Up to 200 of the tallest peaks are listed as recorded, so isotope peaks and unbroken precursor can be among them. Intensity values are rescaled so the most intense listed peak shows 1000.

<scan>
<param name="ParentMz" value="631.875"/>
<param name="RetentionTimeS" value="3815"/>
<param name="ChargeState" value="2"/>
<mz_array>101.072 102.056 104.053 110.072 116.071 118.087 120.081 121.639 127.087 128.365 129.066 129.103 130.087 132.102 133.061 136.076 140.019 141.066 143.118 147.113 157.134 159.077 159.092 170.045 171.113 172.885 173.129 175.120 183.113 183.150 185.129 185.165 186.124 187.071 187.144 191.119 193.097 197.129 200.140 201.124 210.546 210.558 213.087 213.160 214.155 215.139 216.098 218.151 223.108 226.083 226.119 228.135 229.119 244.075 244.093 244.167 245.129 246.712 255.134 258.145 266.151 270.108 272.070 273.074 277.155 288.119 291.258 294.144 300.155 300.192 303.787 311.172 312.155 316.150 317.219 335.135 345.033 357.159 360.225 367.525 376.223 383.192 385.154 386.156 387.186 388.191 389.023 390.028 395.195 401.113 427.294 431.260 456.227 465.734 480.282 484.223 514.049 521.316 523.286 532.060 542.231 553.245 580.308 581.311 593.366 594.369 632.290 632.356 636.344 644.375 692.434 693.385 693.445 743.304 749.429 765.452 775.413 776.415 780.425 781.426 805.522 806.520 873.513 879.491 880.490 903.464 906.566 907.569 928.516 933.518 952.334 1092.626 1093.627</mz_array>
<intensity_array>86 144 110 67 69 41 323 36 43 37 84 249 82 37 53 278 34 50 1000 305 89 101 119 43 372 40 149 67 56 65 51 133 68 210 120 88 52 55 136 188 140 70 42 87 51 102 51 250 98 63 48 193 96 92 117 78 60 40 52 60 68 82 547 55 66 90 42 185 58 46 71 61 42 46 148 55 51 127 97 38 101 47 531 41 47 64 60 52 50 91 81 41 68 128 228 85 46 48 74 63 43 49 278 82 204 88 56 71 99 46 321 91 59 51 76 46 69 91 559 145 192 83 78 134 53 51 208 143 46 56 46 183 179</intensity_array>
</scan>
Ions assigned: 147.113 is y1 | 218.151 is y2 | 317.219 is y3 | 480.282 is y4 | 593.366 is y5 | 692.434 is y6 | 805.522 is y7 | 906.566 is y8 | 1092.626 is y10 | 171.113 is b2 | 228.135 is b3 | 129.103 is y1-H2O | 130.087 is y1-NH3 | 201.124 is y2-NH3 | 300.192 is y3-NH3 | 765.452 is b8-H2O | 928.516 is b9-H2O | 143.118 is a2 | 200.140 is a3 | 270.108 is GET-H2O internal | 288.119 is GET internal | 300.155 is LGE internal | 376.223 is VLY internal | 427.294 is TLVL internal | 102.056 is Imm-E | 136.076 is Imm-Y | 594.369 is y5 isotope | 806.520 is y7 isotope | 907.569 is y8 isotope | 1093.627 is y10 isotope
Peptide call: GLGETLVLYVAK, 0.99
Modified residues: none; Molecular formula: C59H99N13O17; Share of listed intensity explained: 38%; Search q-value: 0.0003; From protein: Sushi, von Willebrand factor type A, EGF and pentraxin domain-containing protein 1-like (LOC116291843, A0A6P8HQJ2); Measured neutral mass: 1261.735 Da; Residues whose order the peaks leave open: G1-L2

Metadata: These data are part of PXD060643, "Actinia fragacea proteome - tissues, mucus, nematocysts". The sample analysed here came from Actinia fragacea. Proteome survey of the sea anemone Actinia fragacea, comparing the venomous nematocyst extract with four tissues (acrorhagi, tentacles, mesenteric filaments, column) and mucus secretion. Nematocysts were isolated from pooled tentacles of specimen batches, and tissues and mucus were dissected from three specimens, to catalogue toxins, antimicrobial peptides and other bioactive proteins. Recorded for this sample: extract: SDT buffer protein extract, trypsin digest. Proteolysis was carried out with trypsin. Instrument and fragmentation method: Q Exactive HF, HCD.